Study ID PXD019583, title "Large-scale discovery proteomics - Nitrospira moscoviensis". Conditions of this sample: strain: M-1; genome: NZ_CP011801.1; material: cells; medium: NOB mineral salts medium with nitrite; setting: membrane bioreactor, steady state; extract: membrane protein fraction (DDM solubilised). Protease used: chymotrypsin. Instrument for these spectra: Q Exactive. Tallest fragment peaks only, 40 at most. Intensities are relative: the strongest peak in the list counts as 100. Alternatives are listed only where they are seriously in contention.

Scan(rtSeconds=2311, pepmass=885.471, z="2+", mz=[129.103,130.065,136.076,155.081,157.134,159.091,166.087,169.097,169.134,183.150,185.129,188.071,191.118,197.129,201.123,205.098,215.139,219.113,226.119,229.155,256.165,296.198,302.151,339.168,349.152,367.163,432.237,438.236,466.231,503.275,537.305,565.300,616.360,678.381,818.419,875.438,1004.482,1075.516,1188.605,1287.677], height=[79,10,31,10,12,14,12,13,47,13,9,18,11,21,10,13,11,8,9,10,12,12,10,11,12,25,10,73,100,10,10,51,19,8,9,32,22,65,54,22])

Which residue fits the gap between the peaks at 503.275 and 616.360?
Gap: 113.085 | Match: leucine or isoleucine (L/I) | Residue mass: 113.084

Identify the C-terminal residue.
Tryptophan [W].

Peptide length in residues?
17 residues.

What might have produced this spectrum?
QASPVVIAEGSDIARAW, probability 90%

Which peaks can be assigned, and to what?
157.134: int(IA-CO) | 159.091: W immonium | 169.134: int(PV-CO) | 185.129: int(IA) | 197.129: int(PV) | 205.098: y1 | 296.198: int(PVV) | 367.163: b4-NH3 | 432.237: y3 | 466.231: b5-NH3 | 503.275: y4 | 565.300: b6-NH3 | 616.360: y5 | 678.381: b7-NH3 | 818.419: y7 | 875.438: y8 | 1004.482: y9 | 1075.516: y10 | 1188.605: y11 | 1287.677: y12